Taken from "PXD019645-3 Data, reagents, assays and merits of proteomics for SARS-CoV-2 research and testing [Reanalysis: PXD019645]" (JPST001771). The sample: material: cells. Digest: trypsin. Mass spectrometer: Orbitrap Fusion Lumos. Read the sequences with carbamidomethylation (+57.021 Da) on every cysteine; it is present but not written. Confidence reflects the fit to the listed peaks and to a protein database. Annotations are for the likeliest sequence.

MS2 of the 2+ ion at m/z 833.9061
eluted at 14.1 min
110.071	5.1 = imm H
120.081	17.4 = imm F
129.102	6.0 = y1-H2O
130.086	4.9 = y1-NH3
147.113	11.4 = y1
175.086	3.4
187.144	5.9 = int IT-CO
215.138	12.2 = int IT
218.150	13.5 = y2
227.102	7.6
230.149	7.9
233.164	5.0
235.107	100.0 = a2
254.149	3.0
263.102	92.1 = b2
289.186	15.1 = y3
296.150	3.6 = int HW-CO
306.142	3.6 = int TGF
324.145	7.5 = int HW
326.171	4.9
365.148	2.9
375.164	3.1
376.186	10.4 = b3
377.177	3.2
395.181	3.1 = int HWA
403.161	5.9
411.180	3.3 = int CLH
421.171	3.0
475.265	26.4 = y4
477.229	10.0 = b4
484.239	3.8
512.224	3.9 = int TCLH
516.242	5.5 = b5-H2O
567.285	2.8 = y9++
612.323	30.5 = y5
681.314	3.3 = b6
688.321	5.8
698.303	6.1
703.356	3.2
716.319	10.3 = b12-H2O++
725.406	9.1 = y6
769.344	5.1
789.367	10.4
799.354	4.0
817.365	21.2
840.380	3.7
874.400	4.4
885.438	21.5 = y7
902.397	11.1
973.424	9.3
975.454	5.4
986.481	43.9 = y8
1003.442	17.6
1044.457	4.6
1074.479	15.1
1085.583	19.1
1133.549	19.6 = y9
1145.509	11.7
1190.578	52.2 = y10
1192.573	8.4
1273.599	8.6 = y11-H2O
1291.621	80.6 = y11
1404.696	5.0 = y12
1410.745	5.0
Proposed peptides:
1. DFITGFTCLHWAAK 99%
Modified residues: only the fixed ones
Molecular formula: C78H111N19O20S
Calculated mass: 1665.7973 Da
Share of listed intensity explained: 74%
Bonds covered: 12 of 13
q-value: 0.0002
Measured neutral mass: 1665.798 Da
Stretches of unproven order: D1-F2